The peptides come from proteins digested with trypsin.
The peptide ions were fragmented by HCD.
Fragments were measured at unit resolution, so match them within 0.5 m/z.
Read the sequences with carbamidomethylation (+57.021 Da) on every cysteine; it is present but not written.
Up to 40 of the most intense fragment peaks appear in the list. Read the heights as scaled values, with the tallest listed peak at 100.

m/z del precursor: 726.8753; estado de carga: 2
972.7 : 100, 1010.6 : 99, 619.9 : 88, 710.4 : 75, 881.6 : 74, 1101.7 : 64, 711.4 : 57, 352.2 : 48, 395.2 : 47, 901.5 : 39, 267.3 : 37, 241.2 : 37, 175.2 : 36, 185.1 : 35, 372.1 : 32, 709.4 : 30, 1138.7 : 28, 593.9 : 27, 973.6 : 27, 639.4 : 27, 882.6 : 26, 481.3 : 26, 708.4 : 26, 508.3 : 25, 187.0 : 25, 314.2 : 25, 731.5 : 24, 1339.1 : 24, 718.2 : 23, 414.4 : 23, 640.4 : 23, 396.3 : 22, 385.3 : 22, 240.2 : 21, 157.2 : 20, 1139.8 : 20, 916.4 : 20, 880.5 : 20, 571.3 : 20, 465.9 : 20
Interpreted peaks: 175.2 (y1); 731.5 (y6); 901.5 (y8); 972.7 (y9); 1101.7 (y10); 619.9 (y11^2); 352.2 (b3); 481.3 (b4); 157.2 (y1-H2O); 718.2 (precursor-H2O^2); 973.6 (y9+i)
ID: TLHEAGIDVVQDR (99%)
Mass error: -0.6 ppm
Explained intensity: 34%
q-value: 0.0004
Organism: Deinococcus radiodurans
Neutral mass: 1451.736 Da
Order taken from the database: T1-L2, G6-I7, D8-D12